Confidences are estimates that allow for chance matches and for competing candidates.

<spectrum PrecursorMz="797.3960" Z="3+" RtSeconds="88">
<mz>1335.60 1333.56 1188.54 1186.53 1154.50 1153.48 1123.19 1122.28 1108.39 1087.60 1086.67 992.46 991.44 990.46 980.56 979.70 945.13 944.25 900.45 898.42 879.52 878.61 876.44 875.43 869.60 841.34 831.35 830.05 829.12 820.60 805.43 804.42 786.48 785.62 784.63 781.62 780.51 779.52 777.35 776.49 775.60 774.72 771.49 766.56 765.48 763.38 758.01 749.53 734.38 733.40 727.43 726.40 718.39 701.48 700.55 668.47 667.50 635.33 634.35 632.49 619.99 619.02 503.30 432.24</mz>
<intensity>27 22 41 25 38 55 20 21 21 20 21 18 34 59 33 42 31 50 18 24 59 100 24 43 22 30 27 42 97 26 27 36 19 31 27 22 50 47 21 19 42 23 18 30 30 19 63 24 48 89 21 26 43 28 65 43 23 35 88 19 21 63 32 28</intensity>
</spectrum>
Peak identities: y4 = 432.24; y5 +A = 503.30; y6 +M = 634.35; y7 +V = 733.40; y8 +A = 804.42; y9 +A = 875.43; y10 +D = 990.46; y11 +Y = 1153.48; y15 2+ = 774.72; b6 = 726.40; b7 +D = 841.34; b8 +G = 898.42; b11 2+ +PLQ = 619.02; b12 2+ +Y = 700.55; b13 2+ +D = 758.01; b15 2+ +AA = 829.12; b16 2+ +V = 878.61; b17 2+ +M = 944.25; b18 2+ +A = 979.70; b20 2+ +DV = 1086.67; b21 2+ +A = 1122.28; b16-H2O 2+ = 869.60; y6 iso1 = 635.33; y7 iso1 = 734.38; y9 iso1 = 876.44; y10 iso1 = 991.44; y11 iso1 = 1154.50
Shortlist:
  RPDLMIDGPLQYDAAVMADVAK as its M+1 isotope (probable)
Chemical formula: C104H169N27O33S2; Calculated mass: 2388.1818 Da; Share of listed intensity explained: 54%; Measured neutral mass: 2389.166 Da (M+1 peak); Stretches of unproven order: R1-I6, P9-Q11, D19-V20

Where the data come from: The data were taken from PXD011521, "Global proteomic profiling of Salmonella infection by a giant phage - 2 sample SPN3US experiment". The enzyme used for digestion was trypsin. Acquired on LTQ Orbitrap Velos. MS2 resolution: low (0.5 m/z tolerance).